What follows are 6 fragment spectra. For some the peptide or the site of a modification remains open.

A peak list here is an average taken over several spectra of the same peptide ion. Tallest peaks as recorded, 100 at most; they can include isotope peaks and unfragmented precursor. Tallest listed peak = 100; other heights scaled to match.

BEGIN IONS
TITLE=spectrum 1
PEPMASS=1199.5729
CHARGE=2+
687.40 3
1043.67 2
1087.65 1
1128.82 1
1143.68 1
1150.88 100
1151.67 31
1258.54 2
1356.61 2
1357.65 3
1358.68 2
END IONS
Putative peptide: KES(+79.97)KEEETSIDVAGKPNEVTK (tentative); else KESKEEETS(+79.97)IDVAGKPNEVTK (doubtful); else KESKEEET(+79.97)SIDVAGKPNEVTK (doubtful)
Fragment assignments, taking the likeliest candidate:
p-H3PO4^2 1150.88
y6 687.40
b12-H3PO4 1357.65
b11 1356.61
b11-H3PO4 1258.54
b12-H3PO4 iso1 1358.68
b10-H3PO4 1143.68

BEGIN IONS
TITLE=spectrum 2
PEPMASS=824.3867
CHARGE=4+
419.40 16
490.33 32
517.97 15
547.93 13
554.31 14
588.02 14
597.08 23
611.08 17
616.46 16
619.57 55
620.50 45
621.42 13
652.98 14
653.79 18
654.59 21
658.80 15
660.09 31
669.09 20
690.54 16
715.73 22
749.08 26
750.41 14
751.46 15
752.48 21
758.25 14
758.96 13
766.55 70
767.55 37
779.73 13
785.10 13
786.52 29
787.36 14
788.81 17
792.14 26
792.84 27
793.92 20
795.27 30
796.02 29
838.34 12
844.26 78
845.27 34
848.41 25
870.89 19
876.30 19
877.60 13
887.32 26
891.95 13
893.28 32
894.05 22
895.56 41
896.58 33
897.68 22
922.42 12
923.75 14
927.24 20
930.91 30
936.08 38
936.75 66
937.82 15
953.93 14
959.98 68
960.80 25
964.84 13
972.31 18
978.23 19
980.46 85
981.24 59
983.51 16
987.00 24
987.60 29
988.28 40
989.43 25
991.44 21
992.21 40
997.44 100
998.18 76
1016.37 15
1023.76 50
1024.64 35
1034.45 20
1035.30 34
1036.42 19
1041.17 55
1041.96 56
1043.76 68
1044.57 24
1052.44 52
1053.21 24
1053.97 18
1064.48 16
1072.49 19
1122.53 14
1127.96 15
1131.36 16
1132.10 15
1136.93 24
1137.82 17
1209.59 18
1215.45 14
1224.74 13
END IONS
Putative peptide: SRSPGS(+79.97)PVGEGTGSPPKWQIGEQEFEALMR (tentative); else SRS(+79.97)PGSPVGEGTGSPPKWQIGEQEFEALMR (tentative); else S(+79.97)RSPGSPVGEGTGSPPKWQIGEQEFEALMR (doubtful)
Fragment assignments, taking the likeliest candidate:
b28^3 997.44
y16^2 980.46
y6 766.55
b20^2 1043.76
y5 619.57
b29^3 1041.17
y18^2 1052.44
y8 or y17^2 1023.76
y7 895.56
b26^3 936.08
y6 iso1 767.55
y4 490.33
b8 848.41
b22^2 1136.93
b19^2 987.00
b12^2 597.08
y10 1209.59
y20^2 1131.36
y3 419.40
b10^2 517.97

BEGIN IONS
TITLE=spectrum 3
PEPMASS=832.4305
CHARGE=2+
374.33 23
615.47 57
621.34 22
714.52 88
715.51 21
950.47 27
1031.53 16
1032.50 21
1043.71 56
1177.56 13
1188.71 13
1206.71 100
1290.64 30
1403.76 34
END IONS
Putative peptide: DNDIYDTIVQLLNK (confident)
Fragment assignments:
y10 1206.71
y6 714.52
y5 615.47
y9 1043.71
b12 1403.76
b11 1290.64
b8 950.47
y3 374.33
b5 621.34
b9-NH3 1032.50
y6 iso1 715.51
b9-H2O 1031.53
y10-H2O 1188.71
b10 1177.56

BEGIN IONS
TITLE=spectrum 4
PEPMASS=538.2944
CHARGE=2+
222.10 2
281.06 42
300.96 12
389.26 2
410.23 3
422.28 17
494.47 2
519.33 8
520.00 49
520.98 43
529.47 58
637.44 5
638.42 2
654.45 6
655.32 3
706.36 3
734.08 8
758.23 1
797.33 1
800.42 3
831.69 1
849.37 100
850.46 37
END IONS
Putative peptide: LISNILC(+57.02)DK (fairly confident)
Fragment assignments:
y7 849.37
p-H2O^2 529.47
y7 iso1 850.46
y3 422.28
b6 654.45
b6-NH3 637.44
b6 iso1 655.32
b4-H2O 410.23
b6-NH3 iso1 638.42

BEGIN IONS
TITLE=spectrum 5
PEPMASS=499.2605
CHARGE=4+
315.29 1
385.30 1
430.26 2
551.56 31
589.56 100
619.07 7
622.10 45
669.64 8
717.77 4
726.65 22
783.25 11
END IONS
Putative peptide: IDNSLNTNIHQYHIVGR (fairly confident)
Fragment assignments:
y15^3 589.56
y14^3 551.56
y12^2 726.65
y13^2 783.25
y11^2 669.64
y10^2 619.07
b4 430.26

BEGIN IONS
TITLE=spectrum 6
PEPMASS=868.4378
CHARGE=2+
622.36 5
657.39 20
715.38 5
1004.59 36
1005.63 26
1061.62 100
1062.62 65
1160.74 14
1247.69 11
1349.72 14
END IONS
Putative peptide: NC(+57.02)ITSVGPGSAVEFGLK (fairly confident)
Fragment assignments:
y11 1061.62
y11 iso1 1062.62
y10 1004.59
y10 iso1 1005.63
b6-H2O 657.39
y12 1160.74
y13 1247.69
b7-NH3 715.38

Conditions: Sample species: Plasmodium falciparum. These are CID spectra. Fragment m/z values are accurate only to about 0.5.